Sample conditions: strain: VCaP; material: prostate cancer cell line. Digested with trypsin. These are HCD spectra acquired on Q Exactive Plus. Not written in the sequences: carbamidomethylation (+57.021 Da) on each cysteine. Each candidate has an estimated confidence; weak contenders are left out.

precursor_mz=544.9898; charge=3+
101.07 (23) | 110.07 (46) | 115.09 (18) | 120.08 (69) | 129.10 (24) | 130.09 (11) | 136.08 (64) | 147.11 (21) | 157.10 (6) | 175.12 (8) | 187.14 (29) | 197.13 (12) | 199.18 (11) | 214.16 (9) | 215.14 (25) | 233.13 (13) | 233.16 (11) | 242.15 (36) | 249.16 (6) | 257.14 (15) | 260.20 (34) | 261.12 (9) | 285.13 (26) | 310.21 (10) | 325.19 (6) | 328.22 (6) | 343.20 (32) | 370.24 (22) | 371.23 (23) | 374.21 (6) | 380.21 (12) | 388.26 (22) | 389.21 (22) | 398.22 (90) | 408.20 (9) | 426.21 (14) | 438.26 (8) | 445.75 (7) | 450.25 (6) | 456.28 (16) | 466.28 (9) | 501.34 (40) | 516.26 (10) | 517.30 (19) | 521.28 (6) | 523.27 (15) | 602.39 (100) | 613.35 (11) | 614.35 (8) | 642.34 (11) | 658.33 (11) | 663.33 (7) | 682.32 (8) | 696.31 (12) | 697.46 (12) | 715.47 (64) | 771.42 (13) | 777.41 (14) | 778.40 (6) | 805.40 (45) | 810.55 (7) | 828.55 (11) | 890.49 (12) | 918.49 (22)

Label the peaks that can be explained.
y1 (147.11), y2 (260.20), y3 (388.26), y4 (501.34), y5 (602.39), y6 (715.47), y7 (828.55), b3 (398.22), b5 (642.34), b6 (805.40), b7 (918.49), y1-H2O (129.10), y1-NH3 (130.09), y3-H2O (370.24), y3-NH3 (371.23), y6-H2O (697.46), y7-H2O (810.55), b3-H2O (380.21), b10-H2O 2+ (614.35), a2 (233.16), a6 (777.41), a7 (890.49), internal LT-CO (187.14), internal LT-H2O (197.13), internal LQ-CO (214.16), internal LT (215.14), internal PY-CO (233.13), internal LQ (242.15), internal HF-CO (257.14), internal PY (261.12), internal HF (285.13), internal LLT-H2O (310.21), internal TLQ-H2O (325.19), internal LLT (328.22), internal TLQ (343.20), internal PYL (374.21), internal LTLQ (456.28), immonium Q (101.07), immonium H (110.07), immonium F (120.08), immonium Y (136.08)

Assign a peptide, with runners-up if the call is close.
FLHFPYLLTLQLK [0.99]

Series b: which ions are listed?
b3, b5, b6 and b7.